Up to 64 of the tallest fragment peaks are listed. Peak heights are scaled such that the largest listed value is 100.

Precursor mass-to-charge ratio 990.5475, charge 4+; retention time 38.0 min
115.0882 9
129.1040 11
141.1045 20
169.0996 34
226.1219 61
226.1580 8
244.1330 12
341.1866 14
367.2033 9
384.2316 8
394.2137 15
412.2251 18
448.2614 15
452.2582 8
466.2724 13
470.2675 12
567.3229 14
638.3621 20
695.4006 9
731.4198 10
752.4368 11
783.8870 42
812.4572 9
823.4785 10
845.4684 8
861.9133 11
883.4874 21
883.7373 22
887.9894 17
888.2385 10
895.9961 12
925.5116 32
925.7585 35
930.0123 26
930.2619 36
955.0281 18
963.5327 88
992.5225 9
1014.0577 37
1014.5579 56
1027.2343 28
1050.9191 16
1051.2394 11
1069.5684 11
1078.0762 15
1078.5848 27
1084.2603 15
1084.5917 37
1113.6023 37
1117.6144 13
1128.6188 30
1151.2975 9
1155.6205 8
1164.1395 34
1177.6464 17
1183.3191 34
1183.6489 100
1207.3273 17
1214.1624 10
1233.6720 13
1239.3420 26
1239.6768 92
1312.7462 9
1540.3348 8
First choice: GSVPAPTVTAPKPTQTVATQTPSTQTVAKPSVSASTHTVK
Reliability: possible, 60%
Other candidates: none
Neutral mass: 3958.161 Da
Marked peaks: 129.1040 -> y1-H2O, 226.1219 -> b3-H2O, 244.1330 -> b3, 341.1866 -> b4, 367.2033 -> int PAPT, 384.2316 -> a5, 394.2137 -> b5-H2O, 412.2251 -> b5, 466.2724 -> int PAPTV, 470.2675 -> int PTVTA, 567.3229 -> int PAPTVT, 812.4572 -> y16-NH3++, 955.0281 -> y19-NH3++, 963.5327 -> y19++, 1014.0577 -> y20++, 1014.5579 -> y20++ M+1, 1069.5684 -> y21-NH3++, 1078.0762 -> y21++, 1078.5848 -> y21++ M+1, 1084.2603 -> y32+++, 1084.5917 -> y32+++ M+1, 1113.6023 -> y11, 1128.6188 -> y22++, 1155.6205 -> y23-NH3++, 1164.1395 -> y23++, 1183.3191 -> y35+++, 1183.6489 -> y35+++ M+1, 1239.3420 -> y37+++, 1239.6768 -> y37+++ M+1, 1312.7462 -> y13

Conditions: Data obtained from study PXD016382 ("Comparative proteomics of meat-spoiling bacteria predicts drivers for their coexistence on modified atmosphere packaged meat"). Sample conditions: material: bacterial cells; medium: meat simulation medium; time: exponential growth phase. Protease for the digest: trypsin. The fragmentation method was HCD, and the measurements were made on Q Exactive HF-X.